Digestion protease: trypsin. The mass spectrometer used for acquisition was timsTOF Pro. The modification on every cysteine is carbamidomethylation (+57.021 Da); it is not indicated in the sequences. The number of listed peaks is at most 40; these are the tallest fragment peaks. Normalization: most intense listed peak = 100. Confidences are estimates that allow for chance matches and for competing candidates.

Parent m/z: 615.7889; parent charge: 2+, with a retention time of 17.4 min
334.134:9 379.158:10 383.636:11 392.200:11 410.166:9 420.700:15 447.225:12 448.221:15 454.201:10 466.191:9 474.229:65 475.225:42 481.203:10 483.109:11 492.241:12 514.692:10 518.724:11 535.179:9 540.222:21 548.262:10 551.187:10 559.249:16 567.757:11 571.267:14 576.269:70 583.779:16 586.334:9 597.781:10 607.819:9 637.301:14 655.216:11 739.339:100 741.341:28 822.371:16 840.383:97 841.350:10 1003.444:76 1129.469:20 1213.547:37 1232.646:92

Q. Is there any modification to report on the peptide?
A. No, none.

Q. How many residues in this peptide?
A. The peptide has 10 residues.

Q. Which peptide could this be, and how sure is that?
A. {"LNYTYTQDGR": "99%"}

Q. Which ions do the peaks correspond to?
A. 379.158 (int(NYT)), 420.700 (y(7)++), 474.229 (b(4)-H2O), 475.225 (y(4)), 492.241 (b(4)), 559.249 (y(9)++), 576.269 (y(5)), 637.301 (b(5)-H2O), 739.339 (y(6)), 822.371 (y(7)-H2O), 840.383 (y(7)), 1003.444 (y(8))

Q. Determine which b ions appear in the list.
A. b4.

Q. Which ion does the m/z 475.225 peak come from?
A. m/z 475.225 = y(4); the last 4 residues (QDGR), charge 1+.